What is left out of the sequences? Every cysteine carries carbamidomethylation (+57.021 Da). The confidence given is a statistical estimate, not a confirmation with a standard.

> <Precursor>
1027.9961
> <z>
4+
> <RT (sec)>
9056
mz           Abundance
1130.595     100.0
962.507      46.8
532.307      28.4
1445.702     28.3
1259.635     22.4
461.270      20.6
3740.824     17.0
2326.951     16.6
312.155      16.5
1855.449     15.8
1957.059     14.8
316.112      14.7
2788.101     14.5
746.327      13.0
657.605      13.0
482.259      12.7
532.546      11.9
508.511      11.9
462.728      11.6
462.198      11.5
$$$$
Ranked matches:
  GQTGEEMDAARYVASLLGGAVTEVEEGEEPAPFWASLGGK - 60%
Annotation: y(11) 1130.595, y(9) 962.507, y(6) 532.307, y(14) 1445.702, y(12) 1259.635, y(5) 461.270, GEE internal 316.112

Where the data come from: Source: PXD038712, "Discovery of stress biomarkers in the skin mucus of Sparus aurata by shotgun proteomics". The material is from Sparus aurata. Peptides were generated by digestion with trypsin. Instrument used: Q Exactive.